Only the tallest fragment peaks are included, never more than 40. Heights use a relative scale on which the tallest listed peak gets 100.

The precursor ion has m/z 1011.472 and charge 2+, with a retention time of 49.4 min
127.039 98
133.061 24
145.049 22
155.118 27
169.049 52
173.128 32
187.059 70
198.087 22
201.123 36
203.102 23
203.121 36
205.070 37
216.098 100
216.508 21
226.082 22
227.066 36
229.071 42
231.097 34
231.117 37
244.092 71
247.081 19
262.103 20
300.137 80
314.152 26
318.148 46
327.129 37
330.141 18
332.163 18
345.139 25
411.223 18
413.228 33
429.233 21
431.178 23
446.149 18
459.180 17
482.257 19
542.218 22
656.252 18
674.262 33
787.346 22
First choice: VMSILDAGDSDILSQNTEN (prob. 55%)
Matched peaks:
127.039 98 ?
133.061 24 y(1)
145.049 22 ?
155.118 27 ?
169.049 52 ?
173.128 32 ?
187.059 70 ?
198.087 22 ?
201.123 36 ?
203.102 23 ?
203.121 36 a(2)
205.070 37 ?
216.098 100 ?
216.508 21 ?
226.082 22 ?
227.066 36 ?
229.071 42 ?
231.097 34 ?
231.117 37 b(2)
244.092 71 y(2)-18
247.081 19 ?
262.103 20 y(2)
300.137 80 b(3)-18
314.152 26 MSI-18 internal
318.148 46 b(3)
327.129 37 ?
330.141 18 SQN internal
332.163 18 MSI internal
345.139 25 y(3)-18
411.223 18 ?
413.228 33 b(4)-18
429.233 21 SILD internal
431.178 23 DSDI internal
446.149 18 ?
459.180 17 y(4)-18
482.257 19 ?
542.218 22 ?
656.252 18 ?
674.262 33 y(6)-18
787.346 22 y(7)-18

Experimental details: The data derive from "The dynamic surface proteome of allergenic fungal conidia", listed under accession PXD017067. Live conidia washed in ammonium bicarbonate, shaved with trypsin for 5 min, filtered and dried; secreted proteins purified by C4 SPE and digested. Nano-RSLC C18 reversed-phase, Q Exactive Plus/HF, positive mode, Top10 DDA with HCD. Recorded for this sample: organism: Alternaria alternata; material: resting conidia. Proteolysis: trypsin.